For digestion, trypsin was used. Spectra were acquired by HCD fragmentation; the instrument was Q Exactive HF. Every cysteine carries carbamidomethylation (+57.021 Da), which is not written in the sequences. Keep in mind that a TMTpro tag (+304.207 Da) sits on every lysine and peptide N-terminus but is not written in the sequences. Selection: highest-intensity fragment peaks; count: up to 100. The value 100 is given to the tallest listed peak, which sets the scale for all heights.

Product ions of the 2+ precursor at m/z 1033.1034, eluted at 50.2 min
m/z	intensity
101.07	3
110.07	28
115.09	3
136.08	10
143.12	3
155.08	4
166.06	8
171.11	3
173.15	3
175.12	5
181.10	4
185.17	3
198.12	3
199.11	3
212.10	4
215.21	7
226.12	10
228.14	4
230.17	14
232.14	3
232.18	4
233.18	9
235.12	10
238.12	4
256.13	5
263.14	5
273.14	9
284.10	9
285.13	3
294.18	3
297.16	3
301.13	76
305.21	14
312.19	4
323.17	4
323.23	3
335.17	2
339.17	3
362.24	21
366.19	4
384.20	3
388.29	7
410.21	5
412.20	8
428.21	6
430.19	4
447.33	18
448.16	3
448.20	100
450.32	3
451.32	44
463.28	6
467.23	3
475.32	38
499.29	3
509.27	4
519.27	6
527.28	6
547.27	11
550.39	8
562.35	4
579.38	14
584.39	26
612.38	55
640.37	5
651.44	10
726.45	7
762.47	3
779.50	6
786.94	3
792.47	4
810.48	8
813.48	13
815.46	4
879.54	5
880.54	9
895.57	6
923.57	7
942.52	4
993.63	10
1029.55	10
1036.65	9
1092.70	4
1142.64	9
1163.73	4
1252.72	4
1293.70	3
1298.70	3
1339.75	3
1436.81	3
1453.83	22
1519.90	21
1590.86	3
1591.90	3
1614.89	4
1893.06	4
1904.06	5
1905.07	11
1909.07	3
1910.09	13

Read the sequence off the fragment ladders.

The precursor appears at m/z 1033.1034 with charge 2+; its neutral mass is 2064.192 Da.

From the C-terminus, the y series, with water plus one proton (19.018) as its origin:
y1 451.32: +432.30 = K(+304.21)
y2 579.38: +128.06 = Q
y3 726.45: +147.07 = F
y4 813.48: +87.03 = S
y5 942.52: +129.04 = E
y6 1029.55: +87.03 = S
y7 1142.64: +113.09 = L/I
y? 1453.83: +311.19 = a stretch that the mass alone does not identify
From the last y ion to the intact peptide (MH+): 611.37 = a stretch that the mass alone does not identify

Take a proton (1.007) as the start and read the b series from the N-terminus:
b1 362.24: +361.23 = G with the terminal +304.21
b2 475.32: +113.08 = L/I
b3 612.38: +137.06 = H
b5 810.48: +198.10 = maybe P + T; order not shown
b6 923.57: +113.09 = L/I
b7 1036.65: +113.08 = L/I
b9 1252.72: +216.07 = maybe D + T, or E + S; order not shown
b10 1339.75: +87.03 = S
b12 1614.89: +275.14 = maybe F + Q; order not shown
Mass difference, last b ion to MH+ minus H2O: 432.30 = K(+304.21)

Combined: GLH<198.10>LLSESFQK. These steps give only the mass of each gap. L is written for L/I.

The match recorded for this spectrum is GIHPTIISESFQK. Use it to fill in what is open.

The gap of 198.10 is PT, calculated 198.100.
Its calculated mass is 2064.186 Da, and the precursor gives 2064.192.

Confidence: 99%
Annotated peaks: b3 at 612.38, y1 at 451.32, b2 at 475.32, imm H at 110.07, a3 at 584.39, y10 at 1453.83, b1 at 362.24, a2 at 447.33, tag ion at 305.21, y2 at 579.38, y4 at 813.48, y6 at 1029.55, b7 at 1036.65, y7 at 1142.64, b5 at 810.48, b6 at 923.57, y3 at 726.45, a6 at 895.57, b9 at 1252.72, int(PTI) at 312.19, b5-H2O at 792.47, b8++ at 562.35, y5 at 942.52, b12 at 1614.89, imm Q at 101.07, int(PTI-H2O) at 294.18, b10 at 1339.75, y11-H2O++ at 786.94, y10-NH3 at 1436.81